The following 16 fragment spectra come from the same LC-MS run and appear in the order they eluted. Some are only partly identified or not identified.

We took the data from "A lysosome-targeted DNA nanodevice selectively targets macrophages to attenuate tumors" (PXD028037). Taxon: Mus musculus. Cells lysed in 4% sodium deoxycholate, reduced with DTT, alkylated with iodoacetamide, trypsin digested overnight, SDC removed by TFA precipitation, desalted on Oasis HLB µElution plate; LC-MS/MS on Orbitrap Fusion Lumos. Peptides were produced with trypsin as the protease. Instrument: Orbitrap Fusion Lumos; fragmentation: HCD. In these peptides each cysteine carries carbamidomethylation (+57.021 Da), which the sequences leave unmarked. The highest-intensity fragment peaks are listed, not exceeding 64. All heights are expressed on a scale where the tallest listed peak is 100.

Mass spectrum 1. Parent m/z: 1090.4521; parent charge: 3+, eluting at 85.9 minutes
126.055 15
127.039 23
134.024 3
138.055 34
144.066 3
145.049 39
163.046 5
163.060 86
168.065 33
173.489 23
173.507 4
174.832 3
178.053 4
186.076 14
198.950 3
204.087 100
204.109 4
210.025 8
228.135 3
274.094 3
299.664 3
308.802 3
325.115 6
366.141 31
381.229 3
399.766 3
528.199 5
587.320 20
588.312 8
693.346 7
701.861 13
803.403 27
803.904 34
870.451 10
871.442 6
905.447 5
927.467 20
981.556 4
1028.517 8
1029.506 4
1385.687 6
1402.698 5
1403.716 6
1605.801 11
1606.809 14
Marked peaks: 587.32 (y5) | 927.47 (y9) | 1028.52 (y10) | 228.14 (b2) | 138.06 (HexNAc fragment) | 144.07 (HexNAc fragment) | 168.07 (HexNAc-2H2O) | 186.08 (HexNAc-H2O) | 204.09 (HexNAc) | 366.14 (HexHexNAc) | 528.20 (Hex2HexNAc) | 701.86 (Y0²⁺) | 803.40 (Y1²⁺) | 1402.70 (Y0) | 1605.80 (Y1) | 803.90 (Y1²⁺ iso1) | 1606.81 (Y1 iso1)
Suggested sequence: LN(+1864.63)FTGPGEPDSLR at M+2, 0.90
Modifications: an N-glycan of composition HexNAc2Hex9 on N2
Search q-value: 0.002
Taxon: Mus musculus

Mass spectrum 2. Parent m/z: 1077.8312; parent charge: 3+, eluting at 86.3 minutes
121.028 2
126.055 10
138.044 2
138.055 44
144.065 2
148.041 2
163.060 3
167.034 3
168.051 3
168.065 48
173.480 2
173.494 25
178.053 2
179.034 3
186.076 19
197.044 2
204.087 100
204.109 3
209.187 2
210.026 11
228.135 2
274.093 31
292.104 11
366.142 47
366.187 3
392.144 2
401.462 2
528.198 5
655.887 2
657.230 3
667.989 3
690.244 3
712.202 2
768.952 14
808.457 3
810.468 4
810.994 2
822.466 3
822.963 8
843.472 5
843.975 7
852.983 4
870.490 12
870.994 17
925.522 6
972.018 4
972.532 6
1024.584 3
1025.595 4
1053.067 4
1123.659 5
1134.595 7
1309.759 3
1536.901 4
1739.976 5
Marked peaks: 925.52 (y9) | 1024.58 (y10) | 1123.66 (y11) | 1309.76 (y13) | 228.14 (b2) | 138.06 (HexNAc fragment) | 144.07 (HexNAc fragment) | 168.07 (HexNAc-2H2O) | 186.08 (HexNAc-H2O) | 204.09 (HexNAc) | 274.09 (NeuAc-H2O) | 292.10 (NeuAc) | 366.14 (HexHexNAc) | 528.20 (Hex2HexNAc) | 657.23 (HexHexNAcNeuAc) | 768.95 (Y0²⁺) | 870.49 (Y1²⁺) | 972.02 (Y2²⁺) | 1053.07 (Y3²⁺) | 1536.90 (Y0) | 1739.98 (Y1) | 870.99 (Y1²⁺ iso1)
Suggested sequence: NISVVVATHSPTLAK with an N-glycan of about 1695 Da, composition not settled, 0.90

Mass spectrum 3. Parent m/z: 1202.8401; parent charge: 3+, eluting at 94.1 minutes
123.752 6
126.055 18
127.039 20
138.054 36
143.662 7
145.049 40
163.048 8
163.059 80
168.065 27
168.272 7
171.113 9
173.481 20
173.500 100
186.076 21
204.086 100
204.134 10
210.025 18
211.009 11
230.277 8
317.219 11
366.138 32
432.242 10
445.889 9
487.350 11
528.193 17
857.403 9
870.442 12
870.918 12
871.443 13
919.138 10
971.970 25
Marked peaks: none made
Suggested sequence: not identified

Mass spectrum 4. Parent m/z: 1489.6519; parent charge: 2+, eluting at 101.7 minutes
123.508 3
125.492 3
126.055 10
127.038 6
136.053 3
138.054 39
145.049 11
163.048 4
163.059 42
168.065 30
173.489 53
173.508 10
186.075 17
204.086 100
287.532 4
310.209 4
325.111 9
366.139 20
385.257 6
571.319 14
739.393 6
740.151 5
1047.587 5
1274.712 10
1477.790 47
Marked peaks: 385.26 (y3) | 571.32 (y5) | 1047.59 (y9) | 138.05 (HexNAc fragment) | 168.07 (HexNAc-2H2O) | 186.08 (HexNAc-H2O) | 204.09 (HexNAc) | 366.14 (HexHexNAc) | 739.39 (Y1²⁺) | 1274.71 (Y0) | 1477.79 (Y1)
Suggested sequence: LN(+1702.58)YTLVGEPLR at M+1, 0.90
Modifications: an N-glycan of composition HexNAc2Hex8 on N2
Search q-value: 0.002

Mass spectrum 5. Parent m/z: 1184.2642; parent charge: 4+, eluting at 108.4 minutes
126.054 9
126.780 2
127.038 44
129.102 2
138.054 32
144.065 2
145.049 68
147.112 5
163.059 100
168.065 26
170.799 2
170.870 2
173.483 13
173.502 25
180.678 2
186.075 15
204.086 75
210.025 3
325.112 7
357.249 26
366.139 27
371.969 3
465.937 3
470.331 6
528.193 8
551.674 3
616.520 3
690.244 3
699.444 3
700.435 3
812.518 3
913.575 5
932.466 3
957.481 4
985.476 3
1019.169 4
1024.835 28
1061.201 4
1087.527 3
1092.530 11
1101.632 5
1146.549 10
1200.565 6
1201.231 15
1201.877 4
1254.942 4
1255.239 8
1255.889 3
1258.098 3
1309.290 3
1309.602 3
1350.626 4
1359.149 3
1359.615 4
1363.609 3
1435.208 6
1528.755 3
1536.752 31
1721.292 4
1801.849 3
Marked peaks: 147.11 (y1) | 357.25 (y3) | 470.33 (y4) | 699.44 (y6) | 812.52 (y7) | 913.58 (y8) | 1101.63 (y10) | 1200.57 (b21²⁺) | 129.10 (y1-H2O) | 932.47 (b8-NH3) | 138.05 (HexNAc fragment) | 144.07 (HexNAc fragment) | 168.07 (HexNAc-2H2O) | 186.08 (HexNAc-H2O) | 204.09 (HexNAc) | 366.14 (HexHexNAc) | 528.19 (Hex2HexNAc) | 1024.84 (Y1³⁺) | 1092.53 (Y2³⁺) | 1146.55 (Y3³⁺) | 1435.21 (Y0²⁺) | 1536.75 (Y1²⁺)
Suggested sequence: FDKGPFEKN(+1864.63)CSVQCAGMTLQTIPLK, 0.90
Modifications: an N-glycan of composition HexNAc2Hex9 on N9
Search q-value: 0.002
Taxon: Mus musculus

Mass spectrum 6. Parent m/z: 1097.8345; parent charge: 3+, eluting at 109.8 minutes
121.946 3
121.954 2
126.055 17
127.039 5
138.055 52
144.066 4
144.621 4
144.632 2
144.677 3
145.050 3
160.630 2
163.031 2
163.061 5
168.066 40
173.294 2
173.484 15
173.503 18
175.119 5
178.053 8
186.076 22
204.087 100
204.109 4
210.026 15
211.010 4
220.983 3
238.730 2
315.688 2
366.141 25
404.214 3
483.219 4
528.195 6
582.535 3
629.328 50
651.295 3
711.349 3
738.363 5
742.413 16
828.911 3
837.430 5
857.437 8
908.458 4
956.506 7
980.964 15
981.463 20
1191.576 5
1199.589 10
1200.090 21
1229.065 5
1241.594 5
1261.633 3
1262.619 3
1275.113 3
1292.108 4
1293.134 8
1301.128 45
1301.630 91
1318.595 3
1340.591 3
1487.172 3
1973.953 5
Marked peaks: 404.21 (y3) | 629.33 (y5) | 742.41 (y6) | 857.44 (y7) | 956.51 (y8) | 1261.63 (y11) | 738.36 (b6) | 837.43 (b7) | 908.46 (b8) | 138.06 (HexNAc fragment) | 144.07 (HexNAc fragment) | 168.07 (HexNAc-2H2O) | 186.08 (HexNAc-H2O) | 204.09 (HexNAc) | 366.14 (HexHexNAc) | 528.20 (Hex2HexNAc) | 1199.59 (Y0²⁺) | 1301.13 (Y1²⁺) | 483.22 (internal PQQE) | 1200.09 (Y0²⁺ iso1) | 1301.63 (Y1²⁺ iso1)
Suggested sequence: YRAEFAVAN(+892.32)DTGFVDIPQQEK at M+1, 0.90
Modifications: an N-glycan of composition HexNAc2Hex3 on N9
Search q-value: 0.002
Taxon: Mus musculus

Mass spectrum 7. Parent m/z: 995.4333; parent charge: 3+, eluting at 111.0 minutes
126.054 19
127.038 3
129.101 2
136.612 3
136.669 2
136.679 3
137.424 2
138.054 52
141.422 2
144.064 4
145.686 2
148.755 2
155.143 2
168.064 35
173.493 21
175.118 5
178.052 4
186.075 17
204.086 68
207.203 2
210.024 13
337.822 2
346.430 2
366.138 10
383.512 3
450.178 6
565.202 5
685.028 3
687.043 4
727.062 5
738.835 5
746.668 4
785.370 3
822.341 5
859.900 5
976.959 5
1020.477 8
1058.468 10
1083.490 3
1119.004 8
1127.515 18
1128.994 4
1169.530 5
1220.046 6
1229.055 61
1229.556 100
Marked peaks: 175.12 (y1) | 450.18 (y3) | 565.20 (y4) | 822.34 (y6) | 1058.47 (y8) | 738.84 (y12²⁺) | 138.05 (HexNAc fragment) | 144.06 (HexNAc fragment) | 168.06 (HexNAc-2H2O) | 186.08 (HexNAc-H2O) | 204.09 (HexNAc) | 366.14 (HexHexNAc) | 1127.52 (Y0²⁺) | 1229.06 (Y1²⁺) | 1229.56 (Y1²⁺ iso1)
Suggested sequence: TN(+730.26)SSFIQGFVDHVKEDCDR, 0.90
Modifications: an N-glycan of composition HexNAc2Hex2 on N2
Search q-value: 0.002
Taxon: Mus musculus

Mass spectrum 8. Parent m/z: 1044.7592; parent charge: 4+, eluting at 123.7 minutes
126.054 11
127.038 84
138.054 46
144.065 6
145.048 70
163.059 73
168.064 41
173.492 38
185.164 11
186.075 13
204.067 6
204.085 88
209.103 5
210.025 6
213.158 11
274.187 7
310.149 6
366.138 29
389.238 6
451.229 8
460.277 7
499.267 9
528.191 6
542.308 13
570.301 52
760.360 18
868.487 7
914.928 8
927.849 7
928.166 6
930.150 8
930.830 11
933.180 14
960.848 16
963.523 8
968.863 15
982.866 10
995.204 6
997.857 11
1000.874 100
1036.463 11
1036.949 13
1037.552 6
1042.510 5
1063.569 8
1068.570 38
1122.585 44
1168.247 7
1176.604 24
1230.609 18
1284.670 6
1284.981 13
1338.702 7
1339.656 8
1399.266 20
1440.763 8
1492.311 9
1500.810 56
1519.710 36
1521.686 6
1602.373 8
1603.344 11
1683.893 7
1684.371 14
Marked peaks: none made
Suggested sequence: none found

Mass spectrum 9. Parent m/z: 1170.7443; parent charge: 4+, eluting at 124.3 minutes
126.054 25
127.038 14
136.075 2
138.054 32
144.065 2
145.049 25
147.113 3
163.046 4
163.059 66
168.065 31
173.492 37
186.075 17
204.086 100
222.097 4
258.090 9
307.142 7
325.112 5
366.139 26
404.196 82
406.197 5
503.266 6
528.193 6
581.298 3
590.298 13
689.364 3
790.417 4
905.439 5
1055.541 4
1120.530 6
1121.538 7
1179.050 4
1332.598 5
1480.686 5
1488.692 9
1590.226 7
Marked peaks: 147.11 (y1) | 307.14 (y2) | 404.20 (y3) | 503.27 (y4) | 590.30 (y5) | 689.36 (y6) | 790.42 (y7) | 905.44 (y8) | 1120.53 (y10) | 1121.54 (y21²⁺) | 138.05 (HexNAc fragment) | 144.07 (HexNAc fragment) | 168.07 (HexNAc-2H2O) | 186.08 (HexNAc-H2O) | 204.09 (HexNAc) | 366.14 (HexHexNAc) | 528.19 (Hex2HexNAc) | 1488.69 (Y0²⁺) | 1590.23 (Y1²⁺) | 258.09 (internal PC) | 136.08 (imm. Y)
Suggested sequence: N(+1702.58)GTSFDIHYGSGSLSGYLSQDTVSVPCK at M+1, 0.90
Modifications: an N-glycan of composition HexNAc2Hex8 on N1
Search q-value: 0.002

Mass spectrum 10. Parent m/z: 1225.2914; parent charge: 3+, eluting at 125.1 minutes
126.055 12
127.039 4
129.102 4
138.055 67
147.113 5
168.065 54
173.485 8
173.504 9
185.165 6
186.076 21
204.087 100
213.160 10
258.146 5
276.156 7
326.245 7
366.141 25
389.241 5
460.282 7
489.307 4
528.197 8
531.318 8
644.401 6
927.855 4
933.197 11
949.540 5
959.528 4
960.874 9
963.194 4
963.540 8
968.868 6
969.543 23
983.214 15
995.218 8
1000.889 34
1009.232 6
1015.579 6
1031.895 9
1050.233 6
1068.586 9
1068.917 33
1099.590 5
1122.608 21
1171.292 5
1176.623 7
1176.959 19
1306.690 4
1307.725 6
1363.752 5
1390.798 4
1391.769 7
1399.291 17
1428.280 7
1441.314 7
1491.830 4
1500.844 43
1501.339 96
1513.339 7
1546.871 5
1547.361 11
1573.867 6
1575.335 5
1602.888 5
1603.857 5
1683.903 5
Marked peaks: 147.11 (y1) | 276.16 (y2) | 389.24 (y3) | 460.28 (y4) | 531.32 (y5) | 644.40 (y6) | 1015.58 (y9) | 1573.87 (y14) | 213.16 (b2) | 326.25 (b3) | 489.31 (b4) | 129.10 (y1-H2O) | 258.15 (y2-H2O) | 1068.59 (b18-H2O²⁺) | 185.17 (a2) | 138.06 (HexNAc fragment) | 168.07 (HexNAc-2H2O) | 186.08 (HexNAc-H2O) | 204.09 (HexNAc) | 366.14 (HexHexNAc) | 528.20 (Hex2HexNAc) | 933.20 (Y0³⁺) | 1000.89 (Y1³⁺) | 1122.61 (Y3³⁺) | 1176.62 (Y4³⁺) | 1399.29 (Y0²⁺) | 1176.96 (Y4³⁺ iso1)
Suggested sequence: LVLYLEHNLEKNSTKEEILAALEK with an N-glycan of about 876 Da, composition not settled, 0.90

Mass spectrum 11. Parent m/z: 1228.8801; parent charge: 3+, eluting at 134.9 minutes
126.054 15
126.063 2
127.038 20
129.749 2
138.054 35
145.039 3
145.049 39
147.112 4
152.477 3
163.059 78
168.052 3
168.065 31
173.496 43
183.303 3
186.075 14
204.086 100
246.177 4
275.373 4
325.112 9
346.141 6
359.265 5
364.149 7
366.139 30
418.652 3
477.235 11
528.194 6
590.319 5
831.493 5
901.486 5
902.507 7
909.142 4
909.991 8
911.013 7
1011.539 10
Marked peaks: 147.11 (y1) | 246.18 (y2) | 359.27 (y3) | 831.49 (y7) | 902.51 (y8) | 364.15 (b3) | 477.24 (b4) | 590.32 (b5) | 346.14 (b3-H2O) | 138.05 (HexNAc fragment) | 168.07 (HexNAc-2H2O) | 186.08 (HexNAc-H2O) | 204.09 (HexNAc) | 366.14 (HexHexNAc) | 528.19 (Hex2HexNAc) | 909.99 (Y0²⁺) | 1011.54 (Y1²⁺)
Suggested sequence: FSELIVNN(+1864.63)ATEELLVK at M+1, 0.90
Modifications: an N-glycan of composition HexNAc2Hex9 on N8
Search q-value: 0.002
Taxon: Mus musculus

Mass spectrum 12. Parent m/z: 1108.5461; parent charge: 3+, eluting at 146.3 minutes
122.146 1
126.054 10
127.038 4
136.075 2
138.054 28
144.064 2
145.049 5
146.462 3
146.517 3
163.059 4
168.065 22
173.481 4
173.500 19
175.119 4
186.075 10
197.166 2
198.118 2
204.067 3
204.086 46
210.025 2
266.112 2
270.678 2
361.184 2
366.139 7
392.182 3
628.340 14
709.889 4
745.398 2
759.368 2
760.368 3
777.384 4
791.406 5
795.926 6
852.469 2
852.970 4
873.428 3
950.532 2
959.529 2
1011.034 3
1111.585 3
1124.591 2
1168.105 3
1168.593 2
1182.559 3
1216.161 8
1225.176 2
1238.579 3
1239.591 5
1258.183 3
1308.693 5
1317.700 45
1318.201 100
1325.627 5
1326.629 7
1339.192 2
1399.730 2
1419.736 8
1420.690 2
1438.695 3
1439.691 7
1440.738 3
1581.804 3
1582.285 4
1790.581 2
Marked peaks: 175.12 (y1) | 709.89 (y12²⁺) | 745.40 (y13²⁺) | 795.93 (y14²⁺) | 852.47 (y15²⁺) | 138.05 (HexNAc fragment) | 144.06 (HexNAc fragment) | 168.07 (HexNAc-2H2O) | 186.08 (HexNAc-H2O) | 204.09 (HexNAc) | 366.14 (HexHexNAc) | 1216.16 (Y0²⁺) | 1317.70 (Y1²⁺) | 852.97 (y15²⁺ iso1) | 1318.20 (Y1²⁺ iso1)
Suggested sequence: VSINTVN(+892.32)LTAGPQVMEVTVFRR, 0.90
Modifications: an N-glycan of composition HexNAc2Hex3 on N7
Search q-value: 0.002
Taxon: Mus musculus

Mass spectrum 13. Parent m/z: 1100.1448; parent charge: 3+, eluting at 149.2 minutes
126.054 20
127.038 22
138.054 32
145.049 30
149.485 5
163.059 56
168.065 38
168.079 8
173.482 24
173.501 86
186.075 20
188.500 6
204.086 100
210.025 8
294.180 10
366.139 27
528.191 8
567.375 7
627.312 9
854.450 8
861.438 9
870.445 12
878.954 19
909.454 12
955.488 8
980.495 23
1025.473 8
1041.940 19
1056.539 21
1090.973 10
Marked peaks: 294.18 (y2) | 627.31 (y5) | 854.45 (y7) | 955.49 (y8) | 1056.54 (y9) | 138.05 (HexNAc fragment) | 168.07 (HexNAc-2H2O) | 186.08 (HexNAc-H2O) | 204.09 (HexNAc) | 366.14 (HexHexNAc) | 528.19 (Hex2HexNAc) | 878.95 (Y0²⁺) | 980.50 (Y1²⁺)
Suggested sequence: LWSSN(+1540.53)LTTNIDFAFK at M+1, 0.90
Modifications: an N-glycan of composition HexNAc2Hex7 on N5
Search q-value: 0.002
Taxon: Mus musculus

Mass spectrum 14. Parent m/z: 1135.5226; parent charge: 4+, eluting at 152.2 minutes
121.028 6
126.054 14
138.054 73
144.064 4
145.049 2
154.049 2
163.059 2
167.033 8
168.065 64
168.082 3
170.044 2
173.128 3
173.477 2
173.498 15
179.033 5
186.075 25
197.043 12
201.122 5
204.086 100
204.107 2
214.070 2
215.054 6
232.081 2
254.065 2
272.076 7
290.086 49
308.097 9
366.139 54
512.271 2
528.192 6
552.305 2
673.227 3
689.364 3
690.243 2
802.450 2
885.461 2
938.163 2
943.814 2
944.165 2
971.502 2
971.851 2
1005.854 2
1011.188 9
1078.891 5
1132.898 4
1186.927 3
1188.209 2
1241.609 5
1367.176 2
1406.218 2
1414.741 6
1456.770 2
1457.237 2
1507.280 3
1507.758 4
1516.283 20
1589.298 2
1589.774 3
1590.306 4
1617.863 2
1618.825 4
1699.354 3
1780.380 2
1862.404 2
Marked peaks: 552.31 (y4) | 689.36 (y5) | 802.45 (y6) | 201.12 (b2) | 885.46 (b9) | 512.27 (b5-H2O) | 173.13 (a2) | 138.05 (HexNAc fragment) | 144.06 (HexNAc fragment) | 168.07 (HexNAc-2H2O) | 186.08 (HexNAc-H2O) | 204.09 (HexNAc) | 290.09 (NeuGc-H2O) | 308.10 (NeuGc) | 366.14 (HexHexNAc) | 528.19 (Hex2HexNAc) | 1011.19 (Y1³⁺) | 1078.89 (Y2³⁺) | 1132.90 (Y3³⁺) | 1186.93 (Y4³⁺) | 1414.74 (Y0²⁺) | 1516.28 (Y1²⁺) | 1589.30 (Y1+Fuc²⁺)
Suggested sequence: TVVTEAGNLLKDN(+1710.60)ATQEEILHYLEK, 0.90
Modifications: an N-glycan of composition HexNAc3Hex4Fuc1NeuGc1 on N13
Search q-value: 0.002
Taxon: Mus musculus

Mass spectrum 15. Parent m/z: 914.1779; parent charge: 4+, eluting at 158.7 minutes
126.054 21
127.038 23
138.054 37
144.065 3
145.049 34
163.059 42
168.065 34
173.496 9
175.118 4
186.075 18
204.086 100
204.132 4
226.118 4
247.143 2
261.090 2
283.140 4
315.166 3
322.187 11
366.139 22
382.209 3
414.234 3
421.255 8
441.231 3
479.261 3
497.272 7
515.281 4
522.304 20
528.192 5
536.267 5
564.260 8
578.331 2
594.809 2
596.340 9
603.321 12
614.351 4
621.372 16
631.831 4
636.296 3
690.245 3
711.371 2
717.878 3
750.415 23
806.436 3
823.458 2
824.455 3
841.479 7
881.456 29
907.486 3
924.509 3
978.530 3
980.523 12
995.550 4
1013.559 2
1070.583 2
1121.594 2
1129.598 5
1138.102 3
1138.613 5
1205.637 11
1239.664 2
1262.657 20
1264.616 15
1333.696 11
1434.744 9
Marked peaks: none made
Suggested sequence: none found

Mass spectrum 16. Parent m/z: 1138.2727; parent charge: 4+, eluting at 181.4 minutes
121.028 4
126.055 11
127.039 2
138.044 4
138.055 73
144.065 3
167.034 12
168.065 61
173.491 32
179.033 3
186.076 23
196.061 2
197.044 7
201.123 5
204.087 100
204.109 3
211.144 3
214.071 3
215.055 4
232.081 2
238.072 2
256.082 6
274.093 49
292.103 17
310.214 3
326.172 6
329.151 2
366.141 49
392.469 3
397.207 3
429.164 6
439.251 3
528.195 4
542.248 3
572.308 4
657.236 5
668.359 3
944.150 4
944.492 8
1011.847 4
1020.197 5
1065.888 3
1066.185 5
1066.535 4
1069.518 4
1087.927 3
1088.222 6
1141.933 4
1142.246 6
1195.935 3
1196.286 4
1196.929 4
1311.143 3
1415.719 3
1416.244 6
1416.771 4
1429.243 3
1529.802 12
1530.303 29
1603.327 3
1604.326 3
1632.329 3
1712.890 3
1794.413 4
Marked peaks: none made
Suggested sequence: not identified